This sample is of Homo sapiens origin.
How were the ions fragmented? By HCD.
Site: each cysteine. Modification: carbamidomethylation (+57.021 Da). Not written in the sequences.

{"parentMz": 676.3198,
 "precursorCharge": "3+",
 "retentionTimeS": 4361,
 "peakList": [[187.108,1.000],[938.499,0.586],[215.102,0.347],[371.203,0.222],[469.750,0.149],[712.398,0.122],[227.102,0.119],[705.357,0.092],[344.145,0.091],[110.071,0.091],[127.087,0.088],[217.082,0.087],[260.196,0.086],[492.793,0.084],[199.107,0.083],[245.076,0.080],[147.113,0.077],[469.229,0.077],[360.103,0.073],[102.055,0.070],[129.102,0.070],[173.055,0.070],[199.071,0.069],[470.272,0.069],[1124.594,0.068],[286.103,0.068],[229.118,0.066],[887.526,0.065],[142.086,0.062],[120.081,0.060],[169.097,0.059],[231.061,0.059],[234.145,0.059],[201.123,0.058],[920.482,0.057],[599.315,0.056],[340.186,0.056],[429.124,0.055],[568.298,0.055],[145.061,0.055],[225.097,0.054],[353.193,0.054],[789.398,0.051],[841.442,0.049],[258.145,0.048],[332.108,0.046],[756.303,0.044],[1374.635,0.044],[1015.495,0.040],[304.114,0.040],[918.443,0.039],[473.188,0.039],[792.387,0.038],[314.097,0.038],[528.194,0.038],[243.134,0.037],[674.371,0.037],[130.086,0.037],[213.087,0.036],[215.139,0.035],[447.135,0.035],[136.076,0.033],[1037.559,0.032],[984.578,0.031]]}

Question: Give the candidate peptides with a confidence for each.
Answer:
1) DVLDDESESVPELEVHSK 99%

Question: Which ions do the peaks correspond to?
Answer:
a2 187.11
y8 938.50
b2 215.10
y3 371.20
y8++ 469.75
y6 712.40
internal-PE 227.10
internal-PELEVH 705.36
internal-LDD 344.15
H immonium 110.07
internal-ES 217.08
internal-PE-CO 199.11
internal-DE 245.08
y1 147.11
internal-PELE 469.23
internal-DDE 360.10
E immonium 102.06
y1-H2O 129.10
internal-ES-H2O 199.07
y4 470.27
y10 1124.59
internal-SES-H2O 286.10
internal-LD 229.12
internal-DD 231.06
y2 234.15
internal-LD-CO 201.12
y8-H2O 920.48
y5 599.32
internal-PEL 340.19
internal-PELEV 568.30
internal-HS 225.10
y3-H2O 353.19
y7 841.44
internal-DES 332.11
b7-H2O 756.30
internal-SES 304.11
internal-LDDE 473.19
internal-DES-H2O 314.10
internal-EL 243.13
y1-NH3 130.09
internal-EL-CO 215.14
internal-DDES 447.14
y9 1037.56

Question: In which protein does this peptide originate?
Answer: CCAAT/enhancer-binding protein zeta (CEBPZ, Q03701), residues 923 to 940.